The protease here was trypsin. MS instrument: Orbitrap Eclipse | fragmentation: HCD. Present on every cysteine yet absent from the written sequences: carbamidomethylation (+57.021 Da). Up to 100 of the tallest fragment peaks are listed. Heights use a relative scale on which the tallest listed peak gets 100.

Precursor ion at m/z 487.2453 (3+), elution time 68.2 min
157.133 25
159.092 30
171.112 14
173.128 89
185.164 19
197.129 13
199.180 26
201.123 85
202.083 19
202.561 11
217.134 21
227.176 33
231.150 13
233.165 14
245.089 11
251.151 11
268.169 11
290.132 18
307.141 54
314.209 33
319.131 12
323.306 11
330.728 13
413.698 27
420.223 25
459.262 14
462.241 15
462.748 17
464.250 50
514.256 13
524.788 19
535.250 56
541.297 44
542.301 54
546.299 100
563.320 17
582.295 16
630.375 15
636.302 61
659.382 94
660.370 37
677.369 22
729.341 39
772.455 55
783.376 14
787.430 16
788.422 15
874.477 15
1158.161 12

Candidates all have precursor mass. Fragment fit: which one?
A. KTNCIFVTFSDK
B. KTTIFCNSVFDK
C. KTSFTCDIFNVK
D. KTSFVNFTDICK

Answer: D

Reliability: firm
Peak assignments: 159.092 is b3^2; 307.141 is y2; 420.223 is y3; 464.250 is b4; 535.250 is y4; 546.299 is b5-NH3; 563.320 is b5; 636.302 is y5; 677.369 is b6; 783.376 is y6